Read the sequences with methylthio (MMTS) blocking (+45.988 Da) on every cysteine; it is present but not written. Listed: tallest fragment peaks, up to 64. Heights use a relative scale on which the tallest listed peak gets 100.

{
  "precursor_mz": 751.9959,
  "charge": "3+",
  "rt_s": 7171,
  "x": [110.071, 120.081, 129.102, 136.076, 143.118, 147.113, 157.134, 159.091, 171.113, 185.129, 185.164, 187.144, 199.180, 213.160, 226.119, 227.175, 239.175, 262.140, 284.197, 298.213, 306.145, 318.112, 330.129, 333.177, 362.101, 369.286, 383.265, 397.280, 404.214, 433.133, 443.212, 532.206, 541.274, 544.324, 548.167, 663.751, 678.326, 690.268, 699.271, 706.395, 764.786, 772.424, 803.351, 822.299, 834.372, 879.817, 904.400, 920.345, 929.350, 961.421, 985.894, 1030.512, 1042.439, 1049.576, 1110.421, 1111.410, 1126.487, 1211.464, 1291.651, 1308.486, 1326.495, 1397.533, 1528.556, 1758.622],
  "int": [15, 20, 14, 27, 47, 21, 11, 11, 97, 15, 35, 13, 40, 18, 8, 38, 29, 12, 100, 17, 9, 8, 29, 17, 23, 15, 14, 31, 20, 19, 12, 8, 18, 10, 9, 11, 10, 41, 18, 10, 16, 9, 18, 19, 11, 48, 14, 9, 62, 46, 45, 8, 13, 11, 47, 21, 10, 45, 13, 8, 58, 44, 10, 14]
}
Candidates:
- VAILVDDMADTCGTICHAADK, 0.99
Modified residues: only the fixed ones | Chemical formula: C91H152N24O32S5 | Monoisotopic mass: 2252.9608 Da | Intensity explained: 81% | Stretches of unproven order: V1-A2
Assigned peaks: 110.07 [Imm-H] | 129.10 [y(1)-H2O] | 143.12 [a(2)] | 147.11 [y(1)] | 157.13 [int(AI-CO)] | 171.11 [b(2)] | 185.13 [int(AI)] | 185.16 [int(LV-CO)] | 199.18 [int(IL-CO)] | 213.16 [int(LV)] | 227.18 [int(IL)] | 262.14 [y(2)] | 284.20 [b(3)] | 298.21 [int(AIL)] | 318.11 [int(DMA)] | 330.13 [int(VDD)] | 333.18 [y(3)] | 362.10 [int(DDM)] | 369.29 [a(4)] | 397.28 [b(4)] | 404.21 [y(4)] | 443.21 [int(LVDD)] | 541.27 [y(5)] | 663.75 [y(12)^2] | 690.27 [y(6)] | 699.27 [y(13)^2] | 764.79 [y(14)^2] | 803.35 [y(7)] | 822.30 [y(15)^2] | 879.82 [y(16)^2] | 904.40 [y(8)] | 920.35 [y(17)-H2O^2] | 929.35 [y(17)^2] | 961.42 [y(9)] | 985.89 [y(18)^2] | 1042.44 [y(19)^2] | 1110.42 [y(10)] | 1211.46 [y(11)] | 1308.49 [y(12)-H2O] | 1326.50 [y(12)] | 1397.53 [y(13)] | 1758.62 [y(16)]

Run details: The sample originates from Rattus norvegicus. Recorded for this sample: strain: BXH6 recombinant inbred; material: liver; genotype: wild type. Proteolytic enzyme: trypsin. Instrument and fragmentation method: Orbitrap Exploris 480, HCD.